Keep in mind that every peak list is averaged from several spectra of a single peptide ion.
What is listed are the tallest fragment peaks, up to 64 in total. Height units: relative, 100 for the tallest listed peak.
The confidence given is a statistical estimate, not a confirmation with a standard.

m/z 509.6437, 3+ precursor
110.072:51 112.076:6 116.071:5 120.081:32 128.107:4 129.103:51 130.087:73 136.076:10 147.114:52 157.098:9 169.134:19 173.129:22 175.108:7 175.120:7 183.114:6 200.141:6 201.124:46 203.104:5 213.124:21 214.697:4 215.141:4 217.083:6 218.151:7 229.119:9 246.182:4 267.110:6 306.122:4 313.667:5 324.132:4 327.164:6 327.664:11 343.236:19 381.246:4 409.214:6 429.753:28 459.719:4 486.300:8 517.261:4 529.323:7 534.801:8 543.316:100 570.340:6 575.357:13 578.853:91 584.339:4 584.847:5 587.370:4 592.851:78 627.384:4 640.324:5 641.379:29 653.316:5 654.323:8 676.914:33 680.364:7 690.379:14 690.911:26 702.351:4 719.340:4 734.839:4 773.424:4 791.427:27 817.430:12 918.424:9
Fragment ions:
147.11  y1 +K
246.18  y2 +V
343.24  y3 +P
429.75  b7^2
486.30  b8^2 +L
543.32  b9^2 +N
592.85  b10^2 +V
641.38  b11^2 +P
690.91  b12^2 +V
129.10  y1-H2O
130.09  y1-NH3
676.91  y12-H2O^2
120.08  b2-NH3^2
534.80  b9-NH3^2
584.34  b10-NH3^2
201.12  internal-DL-CO
229.12  internal-DL
584.85  b10-NH3^2 isotope
Possible peptides: {"RVFIRADLNVPVK": "99%"}
Mods: none
Theoretical neutral mass: 1525.9093 Da
Bonds covered: 6 of 12
Species: Escherichia coli

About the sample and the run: Sample from Escherichia coli. Note that fragmentation was by HCD.